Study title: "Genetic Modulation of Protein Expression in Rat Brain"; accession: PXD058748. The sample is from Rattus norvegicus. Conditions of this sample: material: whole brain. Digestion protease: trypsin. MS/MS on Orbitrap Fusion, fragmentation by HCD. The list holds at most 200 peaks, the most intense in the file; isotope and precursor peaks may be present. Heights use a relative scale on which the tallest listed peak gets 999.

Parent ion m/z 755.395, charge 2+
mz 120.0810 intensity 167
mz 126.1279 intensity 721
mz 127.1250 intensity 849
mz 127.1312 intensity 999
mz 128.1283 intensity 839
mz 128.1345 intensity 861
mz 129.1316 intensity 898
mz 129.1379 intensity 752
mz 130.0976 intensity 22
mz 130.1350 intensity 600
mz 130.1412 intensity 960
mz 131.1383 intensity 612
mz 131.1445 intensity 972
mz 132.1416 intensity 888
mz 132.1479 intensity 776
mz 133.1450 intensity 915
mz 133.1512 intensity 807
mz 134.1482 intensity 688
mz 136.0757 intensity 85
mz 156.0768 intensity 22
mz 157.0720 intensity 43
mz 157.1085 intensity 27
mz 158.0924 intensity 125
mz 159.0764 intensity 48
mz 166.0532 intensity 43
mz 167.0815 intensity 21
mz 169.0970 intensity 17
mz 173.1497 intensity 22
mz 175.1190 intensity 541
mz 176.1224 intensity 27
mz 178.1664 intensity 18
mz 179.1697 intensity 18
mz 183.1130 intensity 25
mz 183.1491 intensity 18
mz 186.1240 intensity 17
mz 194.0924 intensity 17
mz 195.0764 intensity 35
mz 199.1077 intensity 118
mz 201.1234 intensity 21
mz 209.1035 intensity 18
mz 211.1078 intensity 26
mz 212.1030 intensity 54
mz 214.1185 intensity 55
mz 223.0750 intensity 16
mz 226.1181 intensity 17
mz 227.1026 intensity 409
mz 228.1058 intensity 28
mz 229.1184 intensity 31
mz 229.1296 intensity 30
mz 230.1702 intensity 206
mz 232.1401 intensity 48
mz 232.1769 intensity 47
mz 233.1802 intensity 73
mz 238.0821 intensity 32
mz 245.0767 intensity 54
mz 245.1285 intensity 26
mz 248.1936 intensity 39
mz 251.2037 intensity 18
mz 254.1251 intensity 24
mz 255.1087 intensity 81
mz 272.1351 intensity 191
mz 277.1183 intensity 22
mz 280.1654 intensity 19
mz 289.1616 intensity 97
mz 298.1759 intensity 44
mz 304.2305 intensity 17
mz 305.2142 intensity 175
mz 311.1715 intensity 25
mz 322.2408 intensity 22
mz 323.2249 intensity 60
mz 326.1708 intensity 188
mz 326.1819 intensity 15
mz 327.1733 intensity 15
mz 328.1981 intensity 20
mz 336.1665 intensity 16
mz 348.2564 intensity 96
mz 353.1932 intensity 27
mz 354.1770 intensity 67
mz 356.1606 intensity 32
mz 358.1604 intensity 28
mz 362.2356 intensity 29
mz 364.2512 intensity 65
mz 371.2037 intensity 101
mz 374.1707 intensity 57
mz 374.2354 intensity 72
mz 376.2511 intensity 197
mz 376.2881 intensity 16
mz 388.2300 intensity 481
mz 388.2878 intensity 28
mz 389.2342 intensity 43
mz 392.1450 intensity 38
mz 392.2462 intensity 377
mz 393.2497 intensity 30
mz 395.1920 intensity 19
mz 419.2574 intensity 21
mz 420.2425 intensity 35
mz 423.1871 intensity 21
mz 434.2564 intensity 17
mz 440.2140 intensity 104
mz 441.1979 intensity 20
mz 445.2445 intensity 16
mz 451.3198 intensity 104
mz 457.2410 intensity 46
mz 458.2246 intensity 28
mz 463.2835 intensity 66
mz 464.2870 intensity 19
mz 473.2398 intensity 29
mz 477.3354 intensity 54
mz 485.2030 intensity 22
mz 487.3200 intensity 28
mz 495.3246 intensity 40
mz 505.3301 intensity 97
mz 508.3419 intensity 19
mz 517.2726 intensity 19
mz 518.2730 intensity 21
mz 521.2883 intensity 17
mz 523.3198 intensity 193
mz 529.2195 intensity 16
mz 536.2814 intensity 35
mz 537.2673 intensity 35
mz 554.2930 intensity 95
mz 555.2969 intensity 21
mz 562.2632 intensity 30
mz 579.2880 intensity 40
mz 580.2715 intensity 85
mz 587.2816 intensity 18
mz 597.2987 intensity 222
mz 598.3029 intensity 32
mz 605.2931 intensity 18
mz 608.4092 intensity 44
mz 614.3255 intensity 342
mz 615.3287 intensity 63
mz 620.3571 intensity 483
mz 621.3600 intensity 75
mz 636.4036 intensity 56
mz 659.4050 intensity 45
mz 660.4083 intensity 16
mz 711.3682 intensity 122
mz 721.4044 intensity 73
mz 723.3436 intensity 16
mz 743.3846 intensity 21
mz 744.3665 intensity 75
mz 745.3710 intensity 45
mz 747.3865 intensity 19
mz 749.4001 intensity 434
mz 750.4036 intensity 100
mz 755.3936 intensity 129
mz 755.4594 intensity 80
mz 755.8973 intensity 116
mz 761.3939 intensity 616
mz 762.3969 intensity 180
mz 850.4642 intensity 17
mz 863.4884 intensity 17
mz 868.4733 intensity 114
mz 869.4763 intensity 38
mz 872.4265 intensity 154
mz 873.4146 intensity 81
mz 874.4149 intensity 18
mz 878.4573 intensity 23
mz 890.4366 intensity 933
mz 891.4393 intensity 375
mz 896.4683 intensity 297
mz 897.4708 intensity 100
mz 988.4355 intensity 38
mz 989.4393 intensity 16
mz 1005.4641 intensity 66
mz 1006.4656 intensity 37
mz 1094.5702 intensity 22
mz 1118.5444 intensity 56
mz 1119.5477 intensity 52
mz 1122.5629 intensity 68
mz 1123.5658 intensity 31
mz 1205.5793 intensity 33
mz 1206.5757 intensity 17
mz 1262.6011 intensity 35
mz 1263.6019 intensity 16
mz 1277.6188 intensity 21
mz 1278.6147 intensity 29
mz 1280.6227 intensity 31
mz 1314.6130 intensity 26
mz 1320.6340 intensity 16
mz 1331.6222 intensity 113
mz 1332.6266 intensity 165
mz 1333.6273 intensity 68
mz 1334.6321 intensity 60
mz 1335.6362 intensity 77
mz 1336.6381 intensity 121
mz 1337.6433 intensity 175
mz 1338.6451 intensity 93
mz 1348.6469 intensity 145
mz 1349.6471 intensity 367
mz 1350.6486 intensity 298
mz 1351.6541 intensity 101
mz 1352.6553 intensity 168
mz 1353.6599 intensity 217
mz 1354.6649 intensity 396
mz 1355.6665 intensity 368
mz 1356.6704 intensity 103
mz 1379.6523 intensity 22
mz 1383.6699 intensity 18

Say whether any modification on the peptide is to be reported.
Modified: yes (a TMTpro tag on the N-terminus).

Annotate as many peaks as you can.
mz,ion
120.0810,imm. F
126.1279,tag reporter
127.1250,tag reporter
127.1312,tag reporter
128.1283,tag reporter
128.1345,tag reporter
129.1316,tag reporter
129.1379,tag reporter
130.1350,tag reporter
130.1412,tag reporter
131.1383,tag reporter
131.1445,tag reporter
132.1416,tag reporter
132.1479,tag reporter
133.1450,tag reporter
133.1512,tag reporter
134.1482,tag reporter
157.1085,y1-H2O
158.0924,y1-NH3
175.1190,y1
176.1224,y1 iso1
186.1240,VN-CO internal
199.1077,PE-CO internal
201.1234,ID-CO internal
214.1185,VN internal
227.1026,PE internal
228.1058,PE internal iso1
229.1184,ID internal
245.0767,DE internal
245.1285,FP internal
272.1351,y2-NH3
277.1183,EF internal
289.1616,y2
305.2142,cleaved tag
326.1708,PEV internal
327.1733,PEV internal iso1
356.1606,EFP-H2O internal
358.1604,IDE internal
364.2512,a1
371.2037,y3-NH3
374.1707,EFP internal
388.2300,y3
389.2342,y3 iso1
392.1450,DEF internal
392.2462,b1
393.2497,b1 iso1
440.2140,PEVN internal
473.2398,FPEV internal
477.3354,a2
487.3200,b2-H2O
505.3301,b2
517.2726,y4
597.2987,y5-NH3
598.3029,y5-NH3 iso1
614.3255,y5
615.3287,y5 iso1
620.3571,b3
621.3600,b3 iso1
721.4044,a4
743.3846,y6-H2O
744.3665,y6-NH3
745.3710,y6-NH3 iso1
749.4001,b4
750.4036,b4 iso1
755.3936,parent²⁺
755.8973,parent²⁺ iso1
761.3939,y6
762.3969,y6 iso1
868.4733,a5
869.4763,a5 iso1
872.4265,y7-H2O
873.4146,y7-NH3
874.4149,y7-NH3 iso1
878.4573,b5-H2O
890.4366,y7
891.4393,y7 iso1
896.4683,b5
897.4708,b5 iso1
988.4355,y8-NH3
989.4393,y8-NH3 iso1
1005.4641,y8
1006.4656,y8 iso1
1094.5702,a7
1118.5444,y9
1119.5477,y9 iso1
1122.5629,b7
1123.5658,b7 iso1

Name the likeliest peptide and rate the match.
[+304.2071]-SIDEFPEVNR (confidence 0.99)

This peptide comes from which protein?
GATOR1 complex protein DEPDC5 (Depdc5, A0A8I5YBC5), residues 230 to 239.